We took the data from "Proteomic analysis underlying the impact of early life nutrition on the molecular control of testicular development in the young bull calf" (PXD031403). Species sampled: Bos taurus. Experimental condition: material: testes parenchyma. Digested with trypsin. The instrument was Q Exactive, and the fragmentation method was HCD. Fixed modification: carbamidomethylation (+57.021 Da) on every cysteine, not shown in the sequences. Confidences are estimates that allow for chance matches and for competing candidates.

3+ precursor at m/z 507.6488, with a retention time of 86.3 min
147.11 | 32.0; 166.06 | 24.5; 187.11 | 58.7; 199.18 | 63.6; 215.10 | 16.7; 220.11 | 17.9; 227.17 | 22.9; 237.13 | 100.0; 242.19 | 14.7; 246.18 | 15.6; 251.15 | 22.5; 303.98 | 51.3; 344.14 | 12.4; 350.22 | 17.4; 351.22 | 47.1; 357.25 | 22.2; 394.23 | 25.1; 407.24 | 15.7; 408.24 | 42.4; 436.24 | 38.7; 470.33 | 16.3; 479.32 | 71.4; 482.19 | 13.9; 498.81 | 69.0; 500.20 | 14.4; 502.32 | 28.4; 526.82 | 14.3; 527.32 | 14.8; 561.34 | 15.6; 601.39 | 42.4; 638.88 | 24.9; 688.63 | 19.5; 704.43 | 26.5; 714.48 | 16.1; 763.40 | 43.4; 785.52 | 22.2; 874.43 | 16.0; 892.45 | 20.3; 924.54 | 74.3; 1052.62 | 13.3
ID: LLEIKPEVELPLK, 99%
Modified residues: none
Elemental formula: C72H125N15O20
Theoretical neutral mass: 1519.9225 Da
Mass error: +1.3 ppm
From protein: Double PHD fingers 3 (DPF3, A0ABI0P5R0)
Order taken from the database: E3-I4, P6-E9, P11-L12
Peak identities: y1 147.11 | a2 199.18 | b2 227.17 | y2-18 242.19 | y3 357.25 | y4 470.33 | y9(2+) 526.82 | y9(2+) iso1 527.32 | y11-18(2+) 638.88 | y12(2+) 704.43 | y8 924.54